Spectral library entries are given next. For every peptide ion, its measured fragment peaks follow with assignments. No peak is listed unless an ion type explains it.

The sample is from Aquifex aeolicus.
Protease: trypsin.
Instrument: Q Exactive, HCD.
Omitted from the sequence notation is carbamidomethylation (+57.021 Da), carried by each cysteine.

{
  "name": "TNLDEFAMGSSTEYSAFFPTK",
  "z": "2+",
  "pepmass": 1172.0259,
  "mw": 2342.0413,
  "data": [[2014.854, 10, "y18"], [1899.844, 8, "y17"], [1770.796, 28, "y16"], [1623.741, 59, "y15"], [1552.697, 62, "y14"], [1421.657, 100, "y13"], [1364.636, 26, "y12"], [1277.606, 27, "y11"], [1190.559, 14, "y10"], [1089.536, 12, "y9"], [960.485, 19, "y8"], [922.396, 9, "b8"], [797.423, 25, "y7"], [791.357, 22, "b7"], [774.333, 16, "b7-NH3"], [773.345, 11, "b7-H2O"], [720.325, 15, "b6"], [710.392, 17, "y6"], [703.299, 8, "b6-NH3"], [702.304, 9, "b6-H2O"], [692.326, 5, "a6"], [639.353, 25, "y5"], [573.253, 17, "b5"], [556.231, 11, "b5-NH3"], [555.242, 9, "b5-H2O"], [492.282, 51, "y4"], [463.180, 12, "internal DEFA"], [444.210, 22, "b4"], [427.183, 14, "b4-NH3"], [392.146, 13, "internal DEF"], [358.161, 9, "internal LDE"], [345.213, 88, "y3"], [343.164, 5, "internal NLD"], [329.181, 17, "b3"], [327.203, 6, "y3-H2O"], [248.160, 10, "y2"], [245.076, 9, "internal DE"], [229.118, 7, "internal LD"], [228.135, 13, "internal NL"], [216.098, 61, "b2"], [199.106, 7, "internal PT"]]
}
Certainty: 0.99

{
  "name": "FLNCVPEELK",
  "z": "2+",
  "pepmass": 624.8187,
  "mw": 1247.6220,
  "data": [[1101.558, 6, "y9"], [988.476, 49, "y8"], [971.458, 9, "y8-NH3"], [874.432, 18, "y7"], [714.402, 20, "y6"], [615.334, 100, "y5"], [518.279, 4, "y4"], [469.232, 8, "internal PEEL"], [389.241, 7, "y3"], [388.166, 4, "internal LNC"], [375.204, 9, "b3"], [374.151, 6, "internal NCV"], [371.229, 5, "y3-H2O"], [356.146, 17, "internal PEE"], [261.159, 23, "b2"], [260.197, 11, "y2"], [233.165, 77, "a2"]]
}
Certainty: 0.99

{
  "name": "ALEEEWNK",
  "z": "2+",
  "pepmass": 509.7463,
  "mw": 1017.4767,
  "data": [[947.449, 6, "y7"], [834.363, 75, "y6"], [816.355, 20, "y6-H2O"], [705.321, 34, "y5"], [687.311, 6, "y5-H2O"], [576.279, 14, "y4"], [558.271, 5, "y4-H2O"], [447.236, 21, "y3"], [430.212, 4, "y3-NH3"], [388.135, 11, "internal EEE"], [370.124, 6, "internal EEE-H2O"], [314.171, 4, "b3"], [301.131, 3, "internal WN"], [261.156, 28, "y2"], [259.092, 5, "internal EE"], [244.130, 3, "y2-NH3"], [243.135, 6, "internal LE"], [241.082, 9, "internal EE-H2O"], [231.098, 4, "internal EE-CO"], [215.139, 8, "internal LE-CO"], [185.129, 33, "b2"], [159.092, 13, "imm W"], [157.134, 100, "a2"]]
}
Certainty: 0.99

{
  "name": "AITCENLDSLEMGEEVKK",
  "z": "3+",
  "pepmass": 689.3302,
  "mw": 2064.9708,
  "data": [[1620.802, 9, "y14"], [1492.759, 9, "y13 13C"], [1491.752, 8, "y13"], [1377.709, 9, "y12"], [1264.605, 28, "y11"], [1149.582, 22, "y10"], [1062.554, 9, "y9"], [949.468, 36, "y8"], [941.432, 26, "y16^2"], [931.464, 27, "y8-H2O"], [890.903, 16, "y15^2"], [820.428, 31, "y7"], [810.892, 10, "y14^2"], [802.395, 9, "y14-NH3^2"], [746.378, 6, "y13^2"], [503.322, 9, "y4"], [404.125, 8, "internal CEN"], [391.129, 6, "internal TCE"], [374.278, 8, "y3"], [286.178, 6, "b3"], [275.207, 13, "y2"], [185.128, 41, "b2"], [157.134, 100, "a2"]]
}
Certainty: 0.99

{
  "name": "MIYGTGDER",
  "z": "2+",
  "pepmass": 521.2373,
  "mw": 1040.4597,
  "data": [[910.424, 9, "y8"], [797.342, 100, "y7"], [780.319, 4, "y7-NH3"], [779.331, 6, "y7-H2O"], [634.279, 34, "y6"], [616.268, 3, "y6-H2O"], [577.259, 7, "y5"], [476.213, 5, "y4"], [459.183, 1, "y4-NH3"], [390.169, 3, "y7-H2O^2"], [304.161, 29, "y2"], [245.132, 17, "b2"], [221.092, 2, "internal YG"], [217.137, 89, "a2"], [175.119, 7, "y1"]]
}
Certainty: 0.99